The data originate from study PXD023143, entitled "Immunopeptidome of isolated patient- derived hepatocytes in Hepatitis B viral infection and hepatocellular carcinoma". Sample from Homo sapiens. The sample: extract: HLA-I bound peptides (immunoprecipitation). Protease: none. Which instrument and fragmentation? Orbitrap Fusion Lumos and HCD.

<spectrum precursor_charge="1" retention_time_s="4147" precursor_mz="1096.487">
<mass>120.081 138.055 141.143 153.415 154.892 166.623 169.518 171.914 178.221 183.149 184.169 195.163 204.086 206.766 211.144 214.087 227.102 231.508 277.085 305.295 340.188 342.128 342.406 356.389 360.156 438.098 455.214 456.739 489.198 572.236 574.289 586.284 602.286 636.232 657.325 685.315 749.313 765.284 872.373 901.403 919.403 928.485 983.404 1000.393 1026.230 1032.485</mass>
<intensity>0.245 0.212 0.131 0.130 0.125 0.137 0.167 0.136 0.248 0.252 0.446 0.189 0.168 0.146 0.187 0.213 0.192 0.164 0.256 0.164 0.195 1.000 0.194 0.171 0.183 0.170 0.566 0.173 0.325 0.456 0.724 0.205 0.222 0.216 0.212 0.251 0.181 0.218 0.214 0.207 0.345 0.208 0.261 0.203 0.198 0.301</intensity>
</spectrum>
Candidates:
  LPEDFM[+15.9949]ESL, probability 99%
Modified residues: oxidation on M6
Calculated monoisotopic mass: 1095.4794 Da
Intensity explained: 32%
Protein: Protein-tyrosine kinase 2-beta (PTK2B, Q14289)
Measured neutral mass: 1095.480 Da
Fragment matches:
120.081: F immonium
183.149: a2
211.144: b2
340.188: b3
455.214: b4
574.289: a5
602.286: b5
685.315: b6-CH4SO
749.313: b6
919.403: y8-CH4SO
983.404: y8
1032.485: prec-CH4SO